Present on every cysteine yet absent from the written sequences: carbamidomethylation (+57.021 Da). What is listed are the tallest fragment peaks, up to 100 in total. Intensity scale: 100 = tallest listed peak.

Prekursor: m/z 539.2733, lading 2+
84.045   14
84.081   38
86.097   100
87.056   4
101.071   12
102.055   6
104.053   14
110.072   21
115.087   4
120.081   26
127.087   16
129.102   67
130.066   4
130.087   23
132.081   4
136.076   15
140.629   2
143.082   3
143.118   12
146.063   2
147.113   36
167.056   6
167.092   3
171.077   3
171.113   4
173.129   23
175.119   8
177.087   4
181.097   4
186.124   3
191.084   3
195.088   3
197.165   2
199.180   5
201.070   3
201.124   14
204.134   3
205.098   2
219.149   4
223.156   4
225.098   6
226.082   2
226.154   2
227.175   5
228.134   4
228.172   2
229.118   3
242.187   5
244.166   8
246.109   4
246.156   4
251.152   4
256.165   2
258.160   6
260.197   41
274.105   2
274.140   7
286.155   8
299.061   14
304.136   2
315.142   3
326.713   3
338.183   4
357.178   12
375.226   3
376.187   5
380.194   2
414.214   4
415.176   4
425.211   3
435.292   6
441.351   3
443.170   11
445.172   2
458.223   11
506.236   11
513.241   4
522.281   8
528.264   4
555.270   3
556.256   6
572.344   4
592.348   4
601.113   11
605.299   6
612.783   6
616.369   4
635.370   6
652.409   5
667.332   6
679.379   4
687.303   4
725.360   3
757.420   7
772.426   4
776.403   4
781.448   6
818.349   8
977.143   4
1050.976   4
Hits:
  MSSHIFDLK - confident
PTMs: none
Theoretical neutral mass: 1076.5325 Da
Error: -0.4 ppm
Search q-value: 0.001
Protein match: NADH-cytochrome b5 reductase 2 (MCR1, Q59M70)
Position in protein: 130-138
Organism: Candida albicans
Residues whose order the peaks leave open: M1-S3
Explained peaks: 147.11: y1 | 260.20: y2 | 375.23: y3 | 635.37: y5 | 772.43: y6 | 443.17: b4 | 556.26: b5 | 818.35: b7 | 129.10: y1-H2O | 130.09: y1-NH3 | 242.19: y2-H2O | 201.07: b2-H2O | 191.08: a2 | 415.18: a4 | 338.18: int SHI | 376.19: int IFD | 425.21: int SSHI | 84.08: K-NH3 immonium | 86.10: L/I immonium | 104.05: M immonium | 110.07: H immonium | 120.08: F immonium

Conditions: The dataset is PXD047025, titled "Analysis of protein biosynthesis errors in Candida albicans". The biological source of the sample is Candida albicans. Glass-bead lysis, then 12% SDS-PAGE with 8 gel fractions per lane and in-gel tryptic digestion. C18 nanoLC with a 92 min gradient on a Q Exactive, DDA top-10 HCD. Reinjections used exclusion lists of the most abundant peptides. Conditions of this sample: strain: T0; genotype: wild type; material: cells; medium: YPD; time: exponential phase (OD 1.0-1.5). The protease here was trypsin. These spectra were measured on Q Exactive.